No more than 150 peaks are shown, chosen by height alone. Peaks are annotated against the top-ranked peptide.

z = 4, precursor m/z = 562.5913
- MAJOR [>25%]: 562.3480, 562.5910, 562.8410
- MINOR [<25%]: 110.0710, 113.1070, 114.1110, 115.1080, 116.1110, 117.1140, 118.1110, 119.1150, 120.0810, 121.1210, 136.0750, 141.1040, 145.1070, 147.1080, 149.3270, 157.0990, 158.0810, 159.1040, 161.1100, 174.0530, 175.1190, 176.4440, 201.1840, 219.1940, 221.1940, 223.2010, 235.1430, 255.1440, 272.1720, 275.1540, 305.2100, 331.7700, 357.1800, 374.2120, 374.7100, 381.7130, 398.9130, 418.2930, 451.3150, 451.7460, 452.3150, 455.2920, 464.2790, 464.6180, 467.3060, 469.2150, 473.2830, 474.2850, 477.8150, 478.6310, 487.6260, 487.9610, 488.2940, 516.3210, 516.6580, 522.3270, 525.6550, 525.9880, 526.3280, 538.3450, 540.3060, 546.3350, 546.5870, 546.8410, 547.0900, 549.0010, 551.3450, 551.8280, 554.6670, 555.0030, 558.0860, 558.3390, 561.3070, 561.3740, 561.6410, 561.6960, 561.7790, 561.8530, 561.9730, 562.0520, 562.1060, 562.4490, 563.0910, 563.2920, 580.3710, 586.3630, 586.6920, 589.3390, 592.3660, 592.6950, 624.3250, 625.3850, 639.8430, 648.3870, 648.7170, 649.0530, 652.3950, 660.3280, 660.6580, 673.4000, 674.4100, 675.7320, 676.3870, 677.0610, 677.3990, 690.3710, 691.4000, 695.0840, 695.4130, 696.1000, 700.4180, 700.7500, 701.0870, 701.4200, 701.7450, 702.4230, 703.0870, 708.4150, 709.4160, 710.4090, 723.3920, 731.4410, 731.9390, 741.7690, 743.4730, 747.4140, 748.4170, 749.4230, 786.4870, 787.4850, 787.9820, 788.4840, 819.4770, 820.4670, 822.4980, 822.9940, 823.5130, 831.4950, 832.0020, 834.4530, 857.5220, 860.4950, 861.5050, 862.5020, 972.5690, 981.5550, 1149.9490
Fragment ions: y1+ (175.1190); y3+ (374.2120); y4+ (473.2830); y5+ (586.3630); y6+ (673.4000); y7+ (786.4870); y8+ (857.5220); y11++ (743.4730); b3++ (381.7130); b4+++ (398.9130); b6+++ (464.2790); b7++ (731.4410); b7+++ (487.9610); b8++ (787.9820); b8+++ (525.6550); b9++ (831.4950); b9+++ (554.6670); b10+++ (592.3660); b11+++ (625.3850); y3-NH3+ (357.1800); b4-NH3++ (589.3390); b9-H2O++ (822.4980); p-H2O++++ (558.0860); p-NH3++++ (558.3390); p++++ (562.5910); cleaved tag (305.2100); reporter ion (113.1070); reporter ion (114.1110); reporter ion (115.1080); reporter ion (116.1110); reporter ion (117.1140); reporter ion (118.1110); reporter ion (119.1150); reporter ion (121.1210); b6+++ M+1 (464.6180); y4+ M+1 (474.2850); b7+++ M+1 (488.2940); b8+++ M+1 (525.9880); b9+++ M+1 (555.0030); p++++ M+1 (562.8410); p++++ M+2 (563.0910); b10+++ M+1 (592.6950); b7++ M+1 (731.9390); y7+ M+1 (787.4850); b8++ M+1 (788.4840); b9-H2O++ M+1 (822.9940); b9++ M+1 (832.0020)
Top hit: (+304.21)-WRDK(+304.21)PVALSIVQAR - secure
Elemental formula: C88[13C]14H171N29[15N]2O25; Calculated mass: 2246.3473 Da; Share of listed intensity explained: 69%; Source protein: Photosystem I P700 chlorophyll a apoprotein A2 (psaB, A0T0M7); Residues: 692-705; Organism: Phaeodactylum tricornutum; Precursor neutral mass: 2246.336 Da

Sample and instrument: Sampled organism(s): Phaeodactylum tricornutum. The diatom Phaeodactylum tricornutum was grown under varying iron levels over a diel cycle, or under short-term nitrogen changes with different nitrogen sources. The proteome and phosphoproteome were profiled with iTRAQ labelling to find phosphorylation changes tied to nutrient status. The sample: material: cells. The protein sample was treated with trypsin for digestion. For these measurements the instrument was LTQ Orbitrap Velos.